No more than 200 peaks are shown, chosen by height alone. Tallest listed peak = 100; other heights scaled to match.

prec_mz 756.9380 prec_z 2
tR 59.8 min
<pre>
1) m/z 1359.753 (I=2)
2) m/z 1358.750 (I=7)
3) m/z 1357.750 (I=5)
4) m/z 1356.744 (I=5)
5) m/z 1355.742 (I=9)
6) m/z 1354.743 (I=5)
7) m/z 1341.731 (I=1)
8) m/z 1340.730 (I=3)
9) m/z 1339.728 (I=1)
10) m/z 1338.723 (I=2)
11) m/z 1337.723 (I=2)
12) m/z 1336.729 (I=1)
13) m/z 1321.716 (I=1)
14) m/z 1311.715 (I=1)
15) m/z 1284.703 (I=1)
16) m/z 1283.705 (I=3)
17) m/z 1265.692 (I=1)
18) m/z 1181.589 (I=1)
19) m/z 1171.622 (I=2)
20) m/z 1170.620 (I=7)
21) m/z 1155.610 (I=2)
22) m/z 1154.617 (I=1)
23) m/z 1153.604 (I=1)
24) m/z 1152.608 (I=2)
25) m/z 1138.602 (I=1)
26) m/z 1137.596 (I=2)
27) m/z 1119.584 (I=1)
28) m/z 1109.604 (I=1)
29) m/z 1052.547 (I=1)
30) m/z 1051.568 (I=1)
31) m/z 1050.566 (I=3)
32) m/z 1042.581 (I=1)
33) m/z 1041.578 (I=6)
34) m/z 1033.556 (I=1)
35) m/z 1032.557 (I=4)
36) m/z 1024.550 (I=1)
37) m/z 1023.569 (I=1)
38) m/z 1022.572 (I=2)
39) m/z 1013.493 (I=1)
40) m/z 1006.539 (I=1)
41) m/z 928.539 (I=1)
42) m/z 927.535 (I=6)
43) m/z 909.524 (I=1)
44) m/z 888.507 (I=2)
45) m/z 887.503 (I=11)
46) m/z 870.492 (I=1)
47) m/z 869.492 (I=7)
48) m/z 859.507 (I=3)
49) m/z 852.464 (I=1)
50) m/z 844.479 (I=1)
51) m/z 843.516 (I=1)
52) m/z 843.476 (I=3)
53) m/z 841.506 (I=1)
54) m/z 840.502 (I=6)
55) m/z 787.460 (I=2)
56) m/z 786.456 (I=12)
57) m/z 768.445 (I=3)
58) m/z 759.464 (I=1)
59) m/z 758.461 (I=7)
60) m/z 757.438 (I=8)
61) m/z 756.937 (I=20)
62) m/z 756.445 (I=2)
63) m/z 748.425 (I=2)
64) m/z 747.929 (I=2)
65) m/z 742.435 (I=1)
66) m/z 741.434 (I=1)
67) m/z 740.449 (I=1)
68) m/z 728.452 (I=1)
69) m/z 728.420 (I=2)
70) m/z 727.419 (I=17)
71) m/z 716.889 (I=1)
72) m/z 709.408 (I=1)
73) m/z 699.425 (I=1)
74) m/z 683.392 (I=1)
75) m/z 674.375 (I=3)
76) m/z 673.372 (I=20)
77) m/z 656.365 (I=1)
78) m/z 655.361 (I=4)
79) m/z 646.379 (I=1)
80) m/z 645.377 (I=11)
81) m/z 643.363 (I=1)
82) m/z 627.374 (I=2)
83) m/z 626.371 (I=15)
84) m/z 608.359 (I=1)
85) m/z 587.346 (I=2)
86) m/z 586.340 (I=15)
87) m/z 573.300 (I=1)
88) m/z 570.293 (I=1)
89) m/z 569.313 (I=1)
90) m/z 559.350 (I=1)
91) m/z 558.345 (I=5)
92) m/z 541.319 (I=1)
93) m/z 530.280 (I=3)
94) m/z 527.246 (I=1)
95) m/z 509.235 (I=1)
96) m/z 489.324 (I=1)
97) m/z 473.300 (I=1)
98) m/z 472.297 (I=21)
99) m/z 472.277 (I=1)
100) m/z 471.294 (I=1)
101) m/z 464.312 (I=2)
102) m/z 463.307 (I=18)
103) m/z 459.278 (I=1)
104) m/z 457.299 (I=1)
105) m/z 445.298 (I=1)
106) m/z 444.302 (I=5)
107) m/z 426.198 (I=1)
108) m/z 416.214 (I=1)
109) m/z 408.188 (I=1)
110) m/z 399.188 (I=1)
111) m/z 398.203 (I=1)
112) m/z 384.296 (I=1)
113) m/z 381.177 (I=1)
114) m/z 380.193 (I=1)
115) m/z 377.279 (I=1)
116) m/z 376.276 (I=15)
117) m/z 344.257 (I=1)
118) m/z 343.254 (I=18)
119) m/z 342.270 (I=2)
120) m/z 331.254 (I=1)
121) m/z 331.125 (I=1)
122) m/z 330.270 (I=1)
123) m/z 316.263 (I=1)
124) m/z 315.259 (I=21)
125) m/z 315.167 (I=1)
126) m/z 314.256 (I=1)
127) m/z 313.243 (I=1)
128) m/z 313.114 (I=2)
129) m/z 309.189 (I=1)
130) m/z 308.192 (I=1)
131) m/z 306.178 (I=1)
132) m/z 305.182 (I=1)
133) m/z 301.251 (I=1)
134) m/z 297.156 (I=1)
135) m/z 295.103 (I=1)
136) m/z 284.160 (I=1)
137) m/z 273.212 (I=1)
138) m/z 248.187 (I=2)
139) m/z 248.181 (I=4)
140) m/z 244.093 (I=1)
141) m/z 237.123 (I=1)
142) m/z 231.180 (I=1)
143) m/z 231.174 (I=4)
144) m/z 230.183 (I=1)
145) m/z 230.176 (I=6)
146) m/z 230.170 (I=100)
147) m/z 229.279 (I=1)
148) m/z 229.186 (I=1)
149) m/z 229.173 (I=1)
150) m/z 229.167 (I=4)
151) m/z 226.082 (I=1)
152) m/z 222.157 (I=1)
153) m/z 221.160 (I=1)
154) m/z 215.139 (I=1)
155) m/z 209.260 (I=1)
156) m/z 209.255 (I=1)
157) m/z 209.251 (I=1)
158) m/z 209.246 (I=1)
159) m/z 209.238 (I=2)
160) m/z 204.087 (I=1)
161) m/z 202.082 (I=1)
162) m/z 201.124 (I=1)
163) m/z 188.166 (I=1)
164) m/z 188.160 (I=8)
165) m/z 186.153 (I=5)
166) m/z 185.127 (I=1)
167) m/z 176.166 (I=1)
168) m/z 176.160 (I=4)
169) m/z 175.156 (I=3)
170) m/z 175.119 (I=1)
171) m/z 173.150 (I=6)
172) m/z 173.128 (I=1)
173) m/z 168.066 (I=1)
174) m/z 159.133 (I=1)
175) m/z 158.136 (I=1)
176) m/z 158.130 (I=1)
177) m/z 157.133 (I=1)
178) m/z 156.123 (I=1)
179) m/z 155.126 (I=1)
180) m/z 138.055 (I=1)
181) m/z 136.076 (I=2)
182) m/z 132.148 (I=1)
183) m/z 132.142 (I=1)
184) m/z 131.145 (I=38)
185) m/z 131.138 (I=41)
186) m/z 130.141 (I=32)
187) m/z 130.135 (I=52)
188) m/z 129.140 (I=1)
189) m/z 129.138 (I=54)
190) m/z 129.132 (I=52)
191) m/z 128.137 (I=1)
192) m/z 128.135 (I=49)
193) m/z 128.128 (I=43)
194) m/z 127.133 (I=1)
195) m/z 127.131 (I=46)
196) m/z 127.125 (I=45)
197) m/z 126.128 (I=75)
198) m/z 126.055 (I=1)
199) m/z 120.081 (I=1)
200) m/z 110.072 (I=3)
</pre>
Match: (+229.16)-IENSLTYSK(+229.16)
Posterior probability: 0.99
Monoisotopic mass: 1511.8601 Da | Precursor mass error: +0.9 ppm | Share of listed intensity explained: 85% | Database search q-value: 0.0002 | Protein: ELMO domain-containing protein 2 (ELMOD2, Q8IZ81) | Species: Homo sapiens | Stretches of unproven order: none
Ions assigned: 126.128: reporter ion, 127.125: reporter ion, 127.131: reporter ion, 127.133: reporter ion, 128.128: reporter ion, 128.135: reporter ion, 128.137: reporter ion, 129.132: reporter ion, 129.138: reporter ion, 129.140: reporter ion, 130.135: reporter ion, 130.141: reporter ion, 131.138: reporter ion, 131.145: reporter ion, 132.142: reporter ion iso1, 132.148: reporter ion iso1, 136.076: imm(Y), 173.128: SL-CO internal, 201.124: SL internal, 202.082: NS internal, 215.139: LT internal, 226.082: EN-H2O internal, 230.170: cleaved tag, 231.174: cleaved tag iso1, 244.093: EN internal, 297.156: NSL-H2O internal, 313.114: ENS-H2O internal, 315.167: NSL internal, 315.259: a1, 316.263: a1 iso1, 331.125: ENS internal, 343.254: b1, 344.257: b1 iso1, 376.276: y1, 377.279: y1 iso1, 416.214: NSLT internal, 444.302: a2, 445.298: y2-H2O, 463.307: y2, 464.312: y2 iso1, 472.297: b2, 473.300: b2 iso1, 558.345: a3, 559.350: a3 iso1, 569.313: b3-NH3, 586.340: b3, 587.346: b3 iso1, 608.359: y3-H2O, 626.371: y3, 627.374: y3 iso1, 645.377: a4, 646.379: a4 iso1, 655.361: b4-H2O, 656.365: b4-H2O iso1, 673.372: b4, 674.375: b4 iso1, 709.408: y4-H2O, 727.419: y4, 728.420: y4 iso1, 747.929: precursor-H2O(2+), 748.425: precursor-NH3(2+), 756.937: precursor(2+), 757.438: precursor(2+) iso1, 758.461: a5, 759.464: a5 iso1, 768.445: b5-H2O, 786.456: b5, 787.460: b5 iso1, 840.502: y5, 841.506: y5 iso1, 859.507: a6, 869.492: b6-H2O, 870.492: b6-H2O iso1, 887.503: b6, 888.507: b6 iso1, 909.524: y6-H2O, 927.535: y6, 928.539: y6 iso1, 1022.572: a7, 1023.569: a7 iso1, 1024.550: y7-NH3, 1032.557: b7-H2O, 1033.556: b7-H2O iso1, 1041.578: y7, 1042.581: y7 iso1, 1050.566: b7, 1051.568: b7 iso1, 1109.604: a8, 1119.584: b8-H2O, 1137.596: b8, 1138.602: b8 iso1, 1152.608: y8-H2O, 1153.604: y8-H2O iso1, 1154.617: y8-H2O iso2, 1170.620: y8, 1171.622: y8 iso1

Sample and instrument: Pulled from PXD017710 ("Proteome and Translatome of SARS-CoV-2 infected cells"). Derived from Homo sapiens. Sample details: run type: fraction series; material: cells; fraction: 5. Proteolysis was carried out with trypsin. Run on Q Exactive HF, fragmented with HCD.